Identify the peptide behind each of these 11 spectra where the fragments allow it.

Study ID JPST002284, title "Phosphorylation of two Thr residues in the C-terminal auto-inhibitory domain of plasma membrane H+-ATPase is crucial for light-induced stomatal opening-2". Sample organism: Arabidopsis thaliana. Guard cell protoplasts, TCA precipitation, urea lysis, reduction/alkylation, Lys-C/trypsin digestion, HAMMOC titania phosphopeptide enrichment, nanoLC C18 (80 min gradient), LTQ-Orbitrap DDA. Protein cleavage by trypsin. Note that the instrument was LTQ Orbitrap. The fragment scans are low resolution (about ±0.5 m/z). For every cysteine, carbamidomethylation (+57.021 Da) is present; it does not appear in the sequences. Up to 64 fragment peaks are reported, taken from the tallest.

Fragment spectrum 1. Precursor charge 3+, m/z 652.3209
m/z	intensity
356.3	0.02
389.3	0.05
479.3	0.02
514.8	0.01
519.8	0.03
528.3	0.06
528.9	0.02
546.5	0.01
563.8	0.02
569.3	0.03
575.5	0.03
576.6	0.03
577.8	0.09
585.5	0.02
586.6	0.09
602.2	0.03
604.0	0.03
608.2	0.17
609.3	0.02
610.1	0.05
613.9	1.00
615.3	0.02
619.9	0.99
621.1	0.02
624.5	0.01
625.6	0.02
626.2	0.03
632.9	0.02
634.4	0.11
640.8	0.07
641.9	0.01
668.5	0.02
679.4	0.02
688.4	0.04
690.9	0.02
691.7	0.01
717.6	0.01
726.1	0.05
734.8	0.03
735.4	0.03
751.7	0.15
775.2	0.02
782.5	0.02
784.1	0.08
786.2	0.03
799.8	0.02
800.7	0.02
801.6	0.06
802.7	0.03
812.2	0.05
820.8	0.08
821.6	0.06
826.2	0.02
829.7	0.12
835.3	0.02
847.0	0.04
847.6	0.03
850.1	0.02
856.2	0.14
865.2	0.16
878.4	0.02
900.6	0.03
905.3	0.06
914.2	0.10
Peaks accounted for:
389.3	y3 +LEK
688.4	y6 +LAD
801.6	y7 +I
900.6	y8 +V
586.6	y10²⁺ +RD
751.7	y14²⁺
914.2	y17²⁺ +ASS[Phospho]
634.4	b12²⁺
690.9	b13²⁺ +L
829.7	y16-H3PO4²⁺
865.2	y17-H3PO4²⁺
479.3	b10-H3PO4²⁺
585.5	b12-H3PO4²⁺
856.2	b17-H3PO4²⁺
619.9	parent-H3PO4³⁺
802.7	y7 isotope
Suggested sequence: KASS[Phospho]GSADRDVILADLEK (fair); alternatively KAS[Phospho]SGSADRDVILADLEK (speculative); alternatively KASSGS[Phospho]ADRDVILADLEK (speculative)
Measured neutral mass: 1953.941 Da

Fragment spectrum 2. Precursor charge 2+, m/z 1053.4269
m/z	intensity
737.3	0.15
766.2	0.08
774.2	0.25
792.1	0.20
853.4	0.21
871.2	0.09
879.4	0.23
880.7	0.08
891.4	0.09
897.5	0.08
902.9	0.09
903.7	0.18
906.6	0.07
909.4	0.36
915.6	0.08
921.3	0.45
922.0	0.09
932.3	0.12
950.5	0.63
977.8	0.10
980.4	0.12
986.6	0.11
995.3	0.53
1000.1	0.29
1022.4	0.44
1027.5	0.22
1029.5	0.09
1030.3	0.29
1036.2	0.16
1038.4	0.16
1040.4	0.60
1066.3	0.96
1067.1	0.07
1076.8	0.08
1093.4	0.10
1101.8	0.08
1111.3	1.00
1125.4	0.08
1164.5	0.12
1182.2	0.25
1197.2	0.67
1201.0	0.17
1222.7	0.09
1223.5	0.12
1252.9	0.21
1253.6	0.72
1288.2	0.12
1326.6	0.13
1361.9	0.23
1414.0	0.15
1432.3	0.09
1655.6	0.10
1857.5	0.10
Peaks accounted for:
909.4	y8
1040.4	y9 +M
1111.3	y10 +A
1182.2	y11 +A
1253.6	y12 +A
853.4	b7
995.3	b9 +AA
1066.3	b10 +A
1197.2	b11 +M
1326.6	b12 +E
1857.5	b17
737.3	b6-NH3
897.5	b9-H3PO4
1038.4	a10
Suggested sequence: NIETS[Phospho]EVAAAMEETATEET (tentative); alternatively NIET[Phospho]SEVAAAMEETATEET (speculative)
Measured neutral mass: 2104.839 Da

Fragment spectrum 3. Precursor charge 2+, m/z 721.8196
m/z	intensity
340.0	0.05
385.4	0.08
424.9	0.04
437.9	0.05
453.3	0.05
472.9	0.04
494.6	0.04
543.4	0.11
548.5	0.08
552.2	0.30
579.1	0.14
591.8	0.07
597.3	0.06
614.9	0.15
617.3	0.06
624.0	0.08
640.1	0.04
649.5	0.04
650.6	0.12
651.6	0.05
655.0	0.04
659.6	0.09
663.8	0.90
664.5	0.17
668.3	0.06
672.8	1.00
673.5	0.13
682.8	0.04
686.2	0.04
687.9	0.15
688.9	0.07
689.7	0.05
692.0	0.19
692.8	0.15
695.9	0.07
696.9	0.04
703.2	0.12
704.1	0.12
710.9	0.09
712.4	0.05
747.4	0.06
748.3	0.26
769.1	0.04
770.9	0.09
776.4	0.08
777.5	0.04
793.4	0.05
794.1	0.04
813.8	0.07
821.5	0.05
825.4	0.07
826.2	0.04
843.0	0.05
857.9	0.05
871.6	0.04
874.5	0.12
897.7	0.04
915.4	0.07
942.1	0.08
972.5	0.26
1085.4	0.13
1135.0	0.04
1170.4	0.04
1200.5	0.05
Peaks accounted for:
552.2	y4
748.3	y6 +PV
915.4	y7 +S[Phospho]
972.5	y8 +G
1085.4	y9 +L
543.4	y9²⁺
1200.5	y10 +D
874.5	y8-H3PO4
340.0	b3-H2O
453.3	b4-H2O
597.3	b6-H3PO4
793.4	b8-H3PO4
1170.4	b11-H3PO4
672.8	parent-H3PO4²⁺
Suggested sequence: ELDLGS[Phospho]PVS[Phospho]PLR (firm)
Error: -0.6 ppm
Measured neutral mass: 1441.625 Da

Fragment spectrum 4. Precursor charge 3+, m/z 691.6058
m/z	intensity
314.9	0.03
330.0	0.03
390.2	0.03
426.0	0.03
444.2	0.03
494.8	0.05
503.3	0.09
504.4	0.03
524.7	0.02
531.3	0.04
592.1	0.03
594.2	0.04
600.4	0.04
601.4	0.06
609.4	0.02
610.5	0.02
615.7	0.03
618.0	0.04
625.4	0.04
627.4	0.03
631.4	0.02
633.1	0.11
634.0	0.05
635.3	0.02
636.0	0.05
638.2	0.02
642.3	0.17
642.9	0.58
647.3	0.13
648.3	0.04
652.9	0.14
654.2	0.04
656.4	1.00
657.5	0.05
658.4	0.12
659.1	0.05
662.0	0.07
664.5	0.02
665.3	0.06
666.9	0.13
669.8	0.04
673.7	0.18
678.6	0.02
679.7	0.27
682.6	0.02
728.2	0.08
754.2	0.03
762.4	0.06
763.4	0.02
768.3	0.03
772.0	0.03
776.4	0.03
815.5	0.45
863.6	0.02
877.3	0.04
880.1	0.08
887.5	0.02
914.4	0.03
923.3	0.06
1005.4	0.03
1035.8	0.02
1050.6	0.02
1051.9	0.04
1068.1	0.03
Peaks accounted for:
390.2	y3 +SQR
633.1	y5 +EN
762.4	y6 +E
1005.4	y8 +NE
728.2	y12²⁺
772.0	y13²⁺ +S
815.5	y14²⁺ +S
880.1	y15²⁺ +E
923.3	y16²⁺ +S
444.2	b4
531.3	b5 +S
656.4	b12²⁺
679.7	y12-H3PO4²⁺
647.3	b12-H2O²⁺
503.3	y8²⁺ or a5
634.0	y5 isotope
763.4	y6 isotope
Suggested sequence: [Acetyl]-ANSESSSS[Phospho]PVNEEENSQR (fair); alternatively [Acetyl]-ANSESSS[Phospho]SPVNEEENSQR (speculative)
Measured neutral mass: 2071.796 Da

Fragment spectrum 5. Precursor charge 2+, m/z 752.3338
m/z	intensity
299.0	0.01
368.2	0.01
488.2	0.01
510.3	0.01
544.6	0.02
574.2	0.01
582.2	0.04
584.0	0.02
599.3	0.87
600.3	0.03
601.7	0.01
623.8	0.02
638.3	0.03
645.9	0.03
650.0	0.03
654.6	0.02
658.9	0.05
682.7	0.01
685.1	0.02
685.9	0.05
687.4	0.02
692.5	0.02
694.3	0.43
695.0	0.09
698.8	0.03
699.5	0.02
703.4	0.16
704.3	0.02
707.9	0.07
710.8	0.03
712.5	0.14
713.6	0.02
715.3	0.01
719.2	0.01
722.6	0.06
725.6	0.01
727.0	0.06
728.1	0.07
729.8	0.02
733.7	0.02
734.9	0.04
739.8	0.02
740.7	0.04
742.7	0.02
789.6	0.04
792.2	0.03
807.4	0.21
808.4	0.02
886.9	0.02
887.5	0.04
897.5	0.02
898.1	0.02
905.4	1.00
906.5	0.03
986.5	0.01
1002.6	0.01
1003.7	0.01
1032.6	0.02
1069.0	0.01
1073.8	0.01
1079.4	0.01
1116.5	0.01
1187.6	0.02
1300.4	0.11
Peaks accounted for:
599.3	y6
712.5	y7 +I
792.2	b6
905.4	b7 +I
1300.4	b11
582.2	y6-NH3
694.3	b6-H3PO4
807.4	b7-H3PO4
887.5	b7-H2O
658.9	b12-H3PO4²⁺
703.4	parent-H3PO4²⁺
600.3	y6 isotope
713.6	y7 isotope
906.5	b7 isotope
Suggested sequence: S[Phospho]TRS[Phospho]SLIPNALNA (speculative); alternatively STRS[Phospho]S[Phospho]LIPNALNA (speculative); alternatively S[Phospho]TRSS[Phospho]LIPNALNA (speculative); alternatively ST[Phospho]RS[Phospho]SLIPNALNA (speculative)
Measured neutral mass: 1502.653 Da

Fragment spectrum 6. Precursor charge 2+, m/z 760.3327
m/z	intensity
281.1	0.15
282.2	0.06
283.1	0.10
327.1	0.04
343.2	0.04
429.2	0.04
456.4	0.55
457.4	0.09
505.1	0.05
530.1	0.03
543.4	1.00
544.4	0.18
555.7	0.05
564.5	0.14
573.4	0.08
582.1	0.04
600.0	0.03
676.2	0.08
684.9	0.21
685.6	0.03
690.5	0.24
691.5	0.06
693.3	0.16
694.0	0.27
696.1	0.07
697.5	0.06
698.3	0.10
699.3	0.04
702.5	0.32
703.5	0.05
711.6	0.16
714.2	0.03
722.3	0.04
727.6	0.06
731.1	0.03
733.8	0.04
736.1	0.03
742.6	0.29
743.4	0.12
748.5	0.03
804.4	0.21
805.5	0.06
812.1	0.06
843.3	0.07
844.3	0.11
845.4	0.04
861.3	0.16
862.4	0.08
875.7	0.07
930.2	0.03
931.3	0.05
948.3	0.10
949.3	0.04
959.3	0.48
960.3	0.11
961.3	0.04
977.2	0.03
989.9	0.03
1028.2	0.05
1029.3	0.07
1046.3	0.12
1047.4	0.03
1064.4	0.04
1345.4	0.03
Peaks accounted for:
456.4	y4
543.4	y5 +S
690.5	y6 +F
804.4	y7 +N
875.7	y8 +A
696.1	y12²⁺
977.2	b8
1064.4	b9 +S
1345.4	b12 +PLA
530.1	y10-H3PO4²⁺
573.4	y11-H3PO4²⁺
698.3	b6-H2O
959.3	b8-H2O
1046.3	b9-H2O
711.6	parent-H3PO4²⁺
457.4	y4 isotope
544.4	y5 isotope
691.5	y6 isotope
805.5	y7 isotope
960.3	b8-H2O isotope
Suggested sequence: EFSS[Phospho]NANFSPLAR (tentative); alternatively EFS[Phospho]SNANFSPLAR (tentative)
Measured neutral mass: 1518.651 Da

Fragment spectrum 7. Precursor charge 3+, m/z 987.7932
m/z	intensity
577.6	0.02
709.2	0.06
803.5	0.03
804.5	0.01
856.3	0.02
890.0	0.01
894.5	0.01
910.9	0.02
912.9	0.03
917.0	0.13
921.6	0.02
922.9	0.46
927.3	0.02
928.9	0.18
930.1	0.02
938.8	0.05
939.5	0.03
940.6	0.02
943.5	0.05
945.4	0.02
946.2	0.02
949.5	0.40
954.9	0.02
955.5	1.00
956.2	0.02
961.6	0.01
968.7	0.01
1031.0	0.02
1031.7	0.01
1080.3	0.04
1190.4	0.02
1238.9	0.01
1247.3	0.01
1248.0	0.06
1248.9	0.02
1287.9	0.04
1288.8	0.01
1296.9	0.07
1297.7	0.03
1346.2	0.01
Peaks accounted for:
1080.3	y19²⁺
803.5	b7
1248.0	y23-H3PO4²⁺
709.2	b13-H3PO4²⁺
955.5	parent-H3PO4³⁺
804.5	b7 isotope
Suggested sequence: LRVTYVAPPRPPS[Phospho]PVHEGSEEGSS[Phospho]PR (tentative); alternatively LRVTYVAPPRPPS[Phospho]PVHEGSEEGS[Phospho]SPR (speculative); alternatively LRVTYVAPPRPPS[Phospho]PVHEGS[Phospho]EEGSSPR (speculative)
Measured neutral mass: 2960.358 Da

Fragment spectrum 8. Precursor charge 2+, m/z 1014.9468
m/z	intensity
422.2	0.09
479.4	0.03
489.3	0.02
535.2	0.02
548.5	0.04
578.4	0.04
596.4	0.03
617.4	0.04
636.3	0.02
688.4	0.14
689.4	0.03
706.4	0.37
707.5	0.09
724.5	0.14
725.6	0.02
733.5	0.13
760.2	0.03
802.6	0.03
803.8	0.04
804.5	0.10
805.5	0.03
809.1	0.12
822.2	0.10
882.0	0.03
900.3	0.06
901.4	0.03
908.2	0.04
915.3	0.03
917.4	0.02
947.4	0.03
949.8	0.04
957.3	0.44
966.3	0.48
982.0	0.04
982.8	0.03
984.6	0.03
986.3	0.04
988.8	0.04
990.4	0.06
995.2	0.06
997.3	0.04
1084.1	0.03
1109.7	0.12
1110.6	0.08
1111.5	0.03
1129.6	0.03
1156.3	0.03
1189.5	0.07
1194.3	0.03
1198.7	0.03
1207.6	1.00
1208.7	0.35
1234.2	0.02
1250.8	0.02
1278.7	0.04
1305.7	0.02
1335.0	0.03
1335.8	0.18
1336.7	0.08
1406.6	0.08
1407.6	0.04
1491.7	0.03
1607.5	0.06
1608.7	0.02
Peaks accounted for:
422.2	y3 +SCR
535.2	y4 +L
636.3	y5 +T
733.5	y6 +P
900.3	y7 +S[Phospho]
1207.6	y10 +PPL
1335.8	y12 +GA
1406.6	y13 +A
809.1	y15²⁺ +PI
822.2	b9
1129.6	b12 +PPL
915.3	y8-H3PO4
1109.7	y10-H3PO4
1189.5	y10-H2O
596.4	b7-H3PO4
724.5	b9-H3PO4
804.5	b9-H2O
1198.7	b13-H3PO4
966.3	parent-H3PO4²⁺
725.6	b9-H3PO4 isotope
805.5	b9-H2O isotope
1208.7	y10 isotope
1336.7	y12 isotope
1407.6	y13 isotope
Suggested sequence: S[Phospho]ASSPIAGAPPLS[Phospho]PTLSCR (fair); alternatively SASS[Phospho]PIAGAPPLS[Phospho]PTLSCR (speculative); alternatively SAS[Phospho]SPIAGAPPLS[Phospho]PTLSCR (speculative)
Measured neutral mass: 2027.879 Da

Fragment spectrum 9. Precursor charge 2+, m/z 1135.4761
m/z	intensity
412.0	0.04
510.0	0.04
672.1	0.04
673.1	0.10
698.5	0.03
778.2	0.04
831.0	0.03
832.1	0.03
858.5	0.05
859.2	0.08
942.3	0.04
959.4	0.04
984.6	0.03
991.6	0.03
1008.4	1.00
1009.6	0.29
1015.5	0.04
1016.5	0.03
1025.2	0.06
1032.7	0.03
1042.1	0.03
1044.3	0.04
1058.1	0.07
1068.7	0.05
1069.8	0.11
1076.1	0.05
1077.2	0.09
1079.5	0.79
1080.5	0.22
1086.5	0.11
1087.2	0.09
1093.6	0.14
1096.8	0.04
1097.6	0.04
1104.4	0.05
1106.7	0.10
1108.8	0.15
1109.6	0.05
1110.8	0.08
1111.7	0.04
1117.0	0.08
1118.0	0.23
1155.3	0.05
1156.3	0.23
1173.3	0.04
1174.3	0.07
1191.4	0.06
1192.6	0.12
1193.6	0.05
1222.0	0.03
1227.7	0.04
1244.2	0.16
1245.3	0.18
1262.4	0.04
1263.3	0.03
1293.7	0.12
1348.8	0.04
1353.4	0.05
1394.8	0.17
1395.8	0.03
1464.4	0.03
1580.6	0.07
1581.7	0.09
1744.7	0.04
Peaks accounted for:
1008.4	y9
1079.5	y10 +A
1192.6	y11 +L
1293.7	y12 +T
1394.8	y13 +T
1191.4	b9
1262.4	b10 +A
510.0	b4-NH3
672.1	b5-H2O
673.1	b5-NH3
778.2	b6-H3PO4
859.2	b6-NH3
959.4	b7-H2O
1173.3	b9-H2O
1086.5	parent-H3PO4²⁺
1009.6	y9 isotope
1080.5	y10 isotope
1193.6	y11 isotope
1263.3	b10 isotope
1395.8	y13 isotope
Suggested sequence: QCS[Phospho]AYWTTLAPNVEDYSGK (good)
Error: -1.0 ppm
Measured neutral mass: 2268.938 Da

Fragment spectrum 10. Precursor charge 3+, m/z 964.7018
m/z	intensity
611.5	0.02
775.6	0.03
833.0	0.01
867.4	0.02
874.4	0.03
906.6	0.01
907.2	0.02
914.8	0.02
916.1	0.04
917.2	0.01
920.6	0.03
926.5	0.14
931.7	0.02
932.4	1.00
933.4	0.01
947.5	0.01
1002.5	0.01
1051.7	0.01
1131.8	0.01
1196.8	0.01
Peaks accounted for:
775.6	y13²⁺
874.4	y24-H3PO4³⁺
932.4	parent-H3PO4³⁺
Suggested sequence: SSGGDEEEGNVS[Phospho]DRGDEDEEEEASRK (good)
Error: -0.5 ppm
Measured neutral mass: 2891.084 Da

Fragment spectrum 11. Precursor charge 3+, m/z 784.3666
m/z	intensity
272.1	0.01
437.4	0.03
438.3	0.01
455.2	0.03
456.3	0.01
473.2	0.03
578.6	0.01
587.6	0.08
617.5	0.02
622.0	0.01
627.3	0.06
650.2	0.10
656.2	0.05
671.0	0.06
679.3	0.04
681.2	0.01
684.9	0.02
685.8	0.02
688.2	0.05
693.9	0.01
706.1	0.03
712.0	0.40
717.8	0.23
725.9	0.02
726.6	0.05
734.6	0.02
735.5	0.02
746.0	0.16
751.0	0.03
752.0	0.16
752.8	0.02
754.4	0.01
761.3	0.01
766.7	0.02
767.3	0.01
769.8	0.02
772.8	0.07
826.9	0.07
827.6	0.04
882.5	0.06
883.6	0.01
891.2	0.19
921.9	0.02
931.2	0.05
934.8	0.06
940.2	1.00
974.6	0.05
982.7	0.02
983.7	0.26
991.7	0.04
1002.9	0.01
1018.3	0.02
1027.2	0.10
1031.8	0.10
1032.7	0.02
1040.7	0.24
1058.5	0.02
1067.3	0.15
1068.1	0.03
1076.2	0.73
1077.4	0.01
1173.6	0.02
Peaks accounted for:
671.0	y12²⁺
826.9	y15²⁺ +ALQ
940.2	y17²⁺ +PE
983.7	y18²⁺ +S
656.2	y18³⁺
1040.7	y19²⁺ +N
1076.2	y20²⁺ +A
717.8	y20³⁺
473.2	b5
685.8	y13-H3PO4²⁺
725.9	y13-H2O²⁺
882.5	y16-H2O²⁺
934.8	y18-H3PO4²⁺
974.6	y18-H2O²⁺
650.2	y18-H2O³⁺
991.7	y19-H3PO4²⁺
1027.2	y20-H3PO4²⁺
712.0	y20-H2O³⁺
455.2	b5-H2O
891.2	y17-H3PO4²⁺ or y16²⁺
1031.8	y19-H2O²⁺ or y19-NH3²⁺
1067.3	y20-H2O²⁺ or y20-NH3²⁺
752.0	parent-H3PO4³⁺
Suggested sequence: TVANSPEALQSPHSSES[Phospho]AFALK (tentative); alternatively TVANSPEALQSPHSS[Phospho]ESAFALK (speculative); alternatively TVANSPEALQSPHS[Phospho]SESAFALK (speculative)
Measured neutral mass: 2350.078 Da